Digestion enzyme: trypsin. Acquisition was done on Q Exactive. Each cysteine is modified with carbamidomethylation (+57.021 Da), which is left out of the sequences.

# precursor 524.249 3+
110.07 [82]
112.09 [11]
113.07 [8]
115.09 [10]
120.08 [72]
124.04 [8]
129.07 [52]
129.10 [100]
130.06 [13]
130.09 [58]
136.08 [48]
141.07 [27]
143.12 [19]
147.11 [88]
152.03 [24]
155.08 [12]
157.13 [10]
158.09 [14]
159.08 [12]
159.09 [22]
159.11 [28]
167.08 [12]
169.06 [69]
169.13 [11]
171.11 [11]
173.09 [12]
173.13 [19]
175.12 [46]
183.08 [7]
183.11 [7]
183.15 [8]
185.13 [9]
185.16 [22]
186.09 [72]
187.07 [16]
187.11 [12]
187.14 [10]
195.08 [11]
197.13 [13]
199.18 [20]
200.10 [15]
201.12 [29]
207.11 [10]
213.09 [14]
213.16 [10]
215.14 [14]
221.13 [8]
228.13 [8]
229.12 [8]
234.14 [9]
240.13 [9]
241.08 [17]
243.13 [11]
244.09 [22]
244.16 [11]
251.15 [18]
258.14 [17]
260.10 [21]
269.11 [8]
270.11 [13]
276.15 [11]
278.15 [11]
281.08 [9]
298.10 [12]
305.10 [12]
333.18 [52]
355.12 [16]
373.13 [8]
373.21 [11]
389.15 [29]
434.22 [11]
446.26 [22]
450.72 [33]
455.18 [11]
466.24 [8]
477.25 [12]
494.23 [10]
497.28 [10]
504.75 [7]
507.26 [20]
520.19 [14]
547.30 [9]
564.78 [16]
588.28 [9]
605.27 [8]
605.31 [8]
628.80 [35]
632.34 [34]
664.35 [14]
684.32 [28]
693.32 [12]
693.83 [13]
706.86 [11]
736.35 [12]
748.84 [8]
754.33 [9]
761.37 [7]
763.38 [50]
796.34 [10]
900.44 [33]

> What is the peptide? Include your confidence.
GQEGADLHMWIGEK (99%)

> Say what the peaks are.
110.07 [imm(H)]; 129.10 [y1-H2O]; 130.09 [y1-NH3]; 147.11 [y1]; 158.09 [a2]; 159.09 [imm(W)]; 169.06 [b2-NH3]; 186.09 [b2]; 244.09 [internal GAD]; 258.14 [y2-H2O]; 276.15 [y2]; 298.10 [b3-NH3]; 333.18 [y3]; 355.12 [b4-NH3]; 373.13 [internal EGAD]; 446.26 [y4]; 450.72 [y7++]; 455.18 [internal HMW]; 507.26 [y8++]; 564.78 [y9++]; 628.80 [y11++]; 632.34 [y5]; 684.32 [y12-H2O++]; 693.32 [y12++]; 693.83 [y12++ 13C]; 748.84 [y13-NH3++]; 763.38 [y6]; 900.44 [y7]

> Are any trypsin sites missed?
There are none.

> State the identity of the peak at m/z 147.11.
The signal at m/z 147.11 corresponds to y1, namely the last residue (K), charge 1+.